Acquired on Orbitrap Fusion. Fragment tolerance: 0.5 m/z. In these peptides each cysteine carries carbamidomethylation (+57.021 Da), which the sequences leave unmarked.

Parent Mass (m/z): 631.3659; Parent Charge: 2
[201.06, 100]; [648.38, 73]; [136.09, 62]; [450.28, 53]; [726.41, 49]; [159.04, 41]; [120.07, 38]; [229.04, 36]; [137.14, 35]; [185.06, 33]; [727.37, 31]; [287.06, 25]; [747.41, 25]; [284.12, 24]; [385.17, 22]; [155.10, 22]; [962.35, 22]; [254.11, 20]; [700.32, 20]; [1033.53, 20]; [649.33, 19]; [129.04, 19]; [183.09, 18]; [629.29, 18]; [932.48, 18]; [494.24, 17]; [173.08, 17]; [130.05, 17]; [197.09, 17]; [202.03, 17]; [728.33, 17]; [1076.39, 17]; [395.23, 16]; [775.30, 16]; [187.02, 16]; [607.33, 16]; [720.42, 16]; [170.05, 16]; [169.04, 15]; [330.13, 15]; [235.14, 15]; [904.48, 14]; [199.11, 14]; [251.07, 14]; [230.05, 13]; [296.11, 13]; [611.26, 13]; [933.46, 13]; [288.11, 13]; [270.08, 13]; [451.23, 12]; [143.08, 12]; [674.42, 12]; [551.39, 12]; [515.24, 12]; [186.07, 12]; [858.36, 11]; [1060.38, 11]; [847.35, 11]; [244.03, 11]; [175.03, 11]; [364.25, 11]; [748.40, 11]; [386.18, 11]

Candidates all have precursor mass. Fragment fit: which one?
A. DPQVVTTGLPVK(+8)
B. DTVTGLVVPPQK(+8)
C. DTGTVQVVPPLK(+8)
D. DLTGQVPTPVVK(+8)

It's D: DLTGQVPTPVVK(+8). b and y ion matches: 2 for A, 2 for B, 2 for C and 11 for D.

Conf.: 0.99
Fragment assignments:
155.10: y(1)
201.06: a(2)
229.04: b(2)
254.11: y(2)
330.13: b(3)
450.28: y(4)
451.23: y(4) iso1
515.24: b(5)
551.39: y(5)
648.38: y(6)
649.33: y(6) iso1
747.41: y(7)
748.40: y(7) iso1
932.48: y(9)
933.46: y(9) iso1
1033.53: y(10)